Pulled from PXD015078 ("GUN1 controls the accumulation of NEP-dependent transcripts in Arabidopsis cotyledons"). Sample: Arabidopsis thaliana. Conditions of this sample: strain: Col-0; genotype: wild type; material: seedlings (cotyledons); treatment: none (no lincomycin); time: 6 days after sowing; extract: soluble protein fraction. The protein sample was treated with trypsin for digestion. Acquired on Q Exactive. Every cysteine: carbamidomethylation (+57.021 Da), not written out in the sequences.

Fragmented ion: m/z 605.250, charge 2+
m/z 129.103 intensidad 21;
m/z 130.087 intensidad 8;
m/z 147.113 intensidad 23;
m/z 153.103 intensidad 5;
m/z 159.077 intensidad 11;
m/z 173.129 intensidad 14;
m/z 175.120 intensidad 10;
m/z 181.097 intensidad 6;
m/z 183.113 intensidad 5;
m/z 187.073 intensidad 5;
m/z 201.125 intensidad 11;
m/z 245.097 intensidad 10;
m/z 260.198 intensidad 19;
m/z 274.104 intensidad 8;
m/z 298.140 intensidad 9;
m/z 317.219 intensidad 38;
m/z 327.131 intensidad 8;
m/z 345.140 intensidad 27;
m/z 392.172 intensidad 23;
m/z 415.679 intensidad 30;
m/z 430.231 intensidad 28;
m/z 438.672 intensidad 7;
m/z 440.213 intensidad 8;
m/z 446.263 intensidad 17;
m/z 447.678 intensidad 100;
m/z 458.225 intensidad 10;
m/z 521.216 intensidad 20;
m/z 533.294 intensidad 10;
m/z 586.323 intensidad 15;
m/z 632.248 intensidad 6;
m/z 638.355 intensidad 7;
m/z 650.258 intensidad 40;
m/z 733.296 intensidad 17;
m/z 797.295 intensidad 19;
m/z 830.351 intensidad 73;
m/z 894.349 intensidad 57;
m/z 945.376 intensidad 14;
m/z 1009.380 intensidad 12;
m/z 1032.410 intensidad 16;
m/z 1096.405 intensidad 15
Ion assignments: 175.120 [y1 +R]; 392.172 [y3 +GC]; 521.216 [y4 +E]; 650.258 [y5 +E]; 797.295 [y6 +M[+15.9949]]; 894.349 [y7 +P]; 447.678 [y7²⁺]; 1009.380 [y8 +D]; 1096.405 [y9 +S]; 201.125 [b2 +IS]; 632.248 [y5-H2O]; 733.296 [y6-CH4SO]; 830.351 [y7-CH4SO]; 415.679 [y7-CH4SO²⁺]; 438.672 [y7-H2O²⁺]; 945.376 [y8-CH4SO]; 1032.410 [y9-CH4SO]; 183.113 [b2-H2O]; 298.140 [b3-H2O]; 173.129 [a2]; 159.077 [int. EG-CO]; 187.073 [int. EG]; 245.097 [int. PM[+15.9949]]
Interpretation: ISDPM[+15.9949]EEGCR
Match probability: 99%
Species: Arabidopsis thaliana; Order not fixed by the main ion series: G8-C9